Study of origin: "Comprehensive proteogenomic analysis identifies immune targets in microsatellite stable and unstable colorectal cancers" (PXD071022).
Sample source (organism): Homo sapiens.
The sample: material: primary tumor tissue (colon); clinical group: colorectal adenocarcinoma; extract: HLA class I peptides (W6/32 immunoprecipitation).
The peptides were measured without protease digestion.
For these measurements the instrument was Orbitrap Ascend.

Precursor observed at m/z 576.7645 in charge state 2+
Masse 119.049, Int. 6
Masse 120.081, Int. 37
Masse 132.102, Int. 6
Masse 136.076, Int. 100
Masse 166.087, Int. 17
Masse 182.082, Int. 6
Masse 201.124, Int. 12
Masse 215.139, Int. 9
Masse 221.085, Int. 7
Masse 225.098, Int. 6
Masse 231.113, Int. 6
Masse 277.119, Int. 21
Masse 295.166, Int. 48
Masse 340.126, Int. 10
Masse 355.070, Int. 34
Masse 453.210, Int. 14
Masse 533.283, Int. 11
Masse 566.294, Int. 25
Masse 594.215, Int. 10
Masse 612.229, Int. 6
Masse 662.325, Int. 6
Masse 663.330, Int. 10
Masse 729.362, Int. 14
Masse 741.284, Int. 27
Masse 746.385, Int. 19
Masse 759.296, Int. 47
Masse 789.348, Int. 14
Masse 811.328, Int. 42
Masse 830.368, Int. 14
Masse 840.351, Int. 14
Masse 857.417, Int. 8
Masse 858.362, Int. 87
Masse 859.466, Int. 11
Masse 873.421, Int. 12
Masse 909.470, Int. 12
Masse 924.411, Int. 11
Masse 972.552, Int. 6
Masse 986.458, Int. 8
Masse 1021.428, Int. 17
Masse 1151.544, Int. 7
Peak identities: {"Y immonium": 136.076, "b7": 858.362, "y2": 295.166, "b6": 759.296, "F immonium": 120.081, "b6-18": 741.284, "b8": 1021.428, "b7-18": 840.351, "a7": 830.368, "b5-18": 594.215, "b5": 612.229, "y1": 132.102}
ID: EHEDTFVYL
Match confidence: 99%
Close rivals: none close
Chemical formula: C53H73N11O18
Monoisotopic mass: 1151.5135 Da
Error: +0.8 ppm
Cleavages seen: 4 of 8
Taxon: Homo sapiens
Neutral mass: 1151.514 Da
Likely also present: SHDLLYQEF, charge 2, m/z 576.27; its peaks: y1 166.087, b2 225.098, b3 340.126, b4 453.210, b5 566.294, b6 729.362, b7 857.417, b8 986.458